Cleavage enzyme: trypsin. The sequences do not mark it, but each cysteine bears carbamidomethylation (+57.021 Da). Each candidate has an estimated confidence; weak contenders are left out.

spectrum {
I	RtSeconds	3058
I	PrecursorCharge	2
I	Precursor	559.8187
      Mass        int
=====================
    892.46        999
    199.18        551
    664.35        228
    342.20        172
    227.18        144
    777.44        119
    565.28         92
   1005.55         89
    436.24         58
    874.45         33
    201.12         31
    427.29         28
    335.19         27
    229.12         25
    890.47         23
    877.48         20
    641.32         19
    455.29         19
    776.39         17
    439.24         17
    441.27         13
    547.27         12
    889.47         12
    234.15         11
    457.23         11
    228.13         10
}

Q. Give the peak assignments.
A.
ion	m/z
y2	234.15
y3	335.19
y4	436.24
y5	565.28
y6	664.35
y7	777.44
y8	892.46
y9	1005.55
b2	227.18
b3	342.20
b4	455.29
y5-H2O	547.27
y8-H2O	874.45
a2	199.18
a4	427.29
internal ID-CO	201.12
internal ID	229.12
internal IDIV	441.27
internal DIVE	457.23

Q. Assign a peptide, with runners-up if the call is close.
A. LIDIVETTSK, confident, 99%

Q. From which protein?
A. Small ribosomal subunit protein uS10 (rpsJ, Q3ZZM5), residues 73 to 82.